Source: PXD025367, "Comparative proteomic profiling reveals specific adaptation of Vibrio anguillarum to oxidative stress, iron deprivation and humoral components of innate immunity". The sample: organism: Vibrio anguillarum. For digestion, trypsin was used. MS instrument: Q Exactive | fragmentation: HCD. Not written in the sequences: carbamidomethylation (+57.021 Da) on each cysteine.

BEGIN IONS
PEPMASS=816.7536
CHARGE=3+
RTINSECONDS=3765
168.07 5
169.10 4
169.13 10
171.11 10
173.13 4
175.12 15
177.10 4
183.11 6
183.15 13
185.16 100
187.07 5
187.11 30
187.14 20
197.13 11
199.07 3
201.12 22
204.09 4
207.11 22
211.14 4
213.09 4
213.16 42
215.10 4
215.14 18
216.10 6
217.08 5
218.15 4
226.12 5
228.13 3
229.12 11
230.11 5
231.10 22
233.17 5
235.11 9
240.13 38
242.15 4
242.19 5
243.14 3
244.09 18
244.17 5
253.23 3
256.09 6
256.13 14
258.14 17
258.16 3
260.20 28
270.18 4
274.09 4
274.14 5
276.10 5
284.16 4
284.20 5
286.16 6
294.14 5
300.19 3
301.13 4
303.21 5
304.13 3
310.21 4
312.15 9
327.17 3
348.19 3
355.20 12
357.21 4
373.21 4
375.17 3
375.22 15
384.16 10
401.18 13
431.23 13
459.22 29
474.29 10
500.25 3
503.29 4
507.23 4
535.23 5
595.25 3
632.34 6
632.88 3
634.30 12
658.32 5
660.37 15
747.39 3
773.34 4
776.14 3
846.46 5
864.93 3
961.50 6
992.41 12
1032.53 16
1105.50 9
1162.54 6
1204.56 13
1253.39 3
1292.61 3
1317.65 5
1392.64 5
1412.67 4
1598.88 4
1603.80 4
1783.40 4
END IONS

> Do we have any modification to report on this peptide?
None to report.

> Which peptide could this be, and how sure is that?
IVAYYHVGADDLVADSVWVDIK
Conf.: 99%

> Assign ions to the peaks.
185.16	a2
213.16	b2
260.20	y2
244.09	int GAD
1032.53	y9
375.22	y3
660.37	y5
1204.56	b11
401.18	int WVD
474.29	y4
961.50	y8
535.23	int AYYH
284.20	b3
1317.65	b12
846.46	b7
242.19	y2-H2O
357.21	y3-H2O
500.25	int VWVD
228.13	int VGA
747.39	b6